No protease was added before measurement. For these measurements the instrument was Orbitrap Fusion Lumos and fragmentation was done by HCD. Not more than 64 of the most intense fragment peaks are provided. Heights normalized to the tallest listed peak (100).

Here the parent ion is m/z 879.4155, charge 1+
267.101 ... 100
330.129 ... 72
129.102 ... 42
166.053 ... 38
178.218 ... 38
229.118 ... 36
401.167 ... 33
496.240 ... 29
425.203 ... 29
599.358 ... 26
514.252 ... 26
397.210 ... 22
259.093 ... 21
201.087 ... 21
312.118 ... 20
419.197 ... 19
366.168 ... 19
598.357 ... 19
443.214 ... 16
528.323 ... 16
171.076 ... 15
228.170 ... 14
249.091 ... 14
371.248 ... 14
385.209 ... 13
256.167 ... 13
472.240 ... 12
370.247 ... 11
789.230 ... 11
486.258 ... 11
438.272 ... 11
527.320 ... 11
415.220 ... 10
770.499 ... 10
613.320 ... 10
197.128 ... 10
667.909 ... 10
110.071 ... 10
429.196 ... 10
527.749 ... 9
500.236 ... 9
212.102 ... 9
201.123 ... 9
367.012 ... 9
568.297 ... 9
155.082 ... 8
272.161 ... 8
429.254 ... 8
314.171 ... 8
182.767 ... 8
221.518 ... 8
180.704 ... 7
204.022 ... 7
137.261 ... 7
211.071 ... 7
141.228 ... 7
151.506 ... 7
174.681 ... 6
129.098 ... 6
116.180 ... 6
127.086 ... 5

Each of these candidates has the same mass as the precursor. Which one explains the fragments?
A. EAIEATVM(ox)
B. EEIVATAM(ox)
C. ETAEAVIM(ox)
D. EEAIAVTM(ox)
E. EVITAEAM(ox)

The answer is D, EEAIAVTM(ox). Compare the matched b and y ions: 6 for A, 2 for B, 1 for C, 8 for D and 2 for E.

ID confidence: high
Annotation: y2 = 267.10 | b3 = 330.13 | y1 = 166.05 | b5-H2O = 496.24 | b4-H2O = 425.20 | b5 = 514.25 | b2 = 259.09 | y4-H2O = 419.20 | y3 = 366.17 | b4 = 443.21 | y2-H2O = 249.09 | internal EAIA = 385.21 | internal AIA = 256.17 | a5 = 486.26 | a4 = 415.22 | b6 = 613.32 | internal AVT = 272.16 | internal EAI = 314.17